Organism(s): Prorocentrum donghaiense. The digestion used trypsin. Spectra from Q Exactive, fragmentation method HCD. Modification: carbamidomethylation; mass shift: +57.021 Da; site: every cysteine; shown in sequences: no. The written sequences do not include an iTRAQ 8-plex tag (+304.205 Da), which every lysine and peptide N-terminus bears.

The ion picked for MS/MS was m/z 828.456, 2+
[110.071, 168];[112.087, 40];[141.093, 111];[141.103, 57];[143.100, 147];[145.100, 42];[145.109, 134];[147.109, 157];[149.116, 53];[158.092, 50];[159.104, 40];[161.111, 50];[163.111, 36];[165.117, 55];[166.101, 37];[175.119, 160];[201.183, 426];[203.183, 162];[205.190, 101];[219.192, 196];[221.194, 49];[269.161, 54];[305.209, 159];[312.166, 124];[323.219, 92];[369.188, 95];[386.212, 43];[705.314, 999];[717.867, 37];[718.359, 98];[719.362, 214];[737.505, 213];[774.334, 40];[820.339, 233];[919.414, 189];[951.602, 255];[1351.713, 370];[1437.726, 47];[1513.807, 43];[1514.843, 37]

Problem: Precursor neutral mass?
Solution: The neutral mass is 1654.897 Da, from (m/z − 1.00728) × 2.

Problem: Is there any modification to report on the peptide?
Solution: Affirmative: deamidation on N3.

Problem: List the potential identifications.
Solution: KVN[Deamidated]GMMGPGR
Conf.: 90%

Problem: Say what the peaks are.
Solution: 175.119 -> y1 | 386.212 -> y4 | 705.314 -> y7 | 820.339 -> y8 | 919.414 -> y9 | 737.505 -> b1 | 951.602 -> b3 | 158.092 -> y1-NH3 | 312.166 -> y3-NH3 | 369.188 -> y4-NH3 | 112.087 -> imm R-NH3 | 305.209 -> tag ion

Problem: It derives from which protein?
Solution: 60S ribosomal protein L13 (PCOR1329_LOCUS23270, A0ABN9RSD9, Prorocentrum cordatum), residues 43 to 52 (not unique: other genes encoding it, 6).

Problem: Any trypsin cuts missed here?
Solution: Uncut after K1; total 1.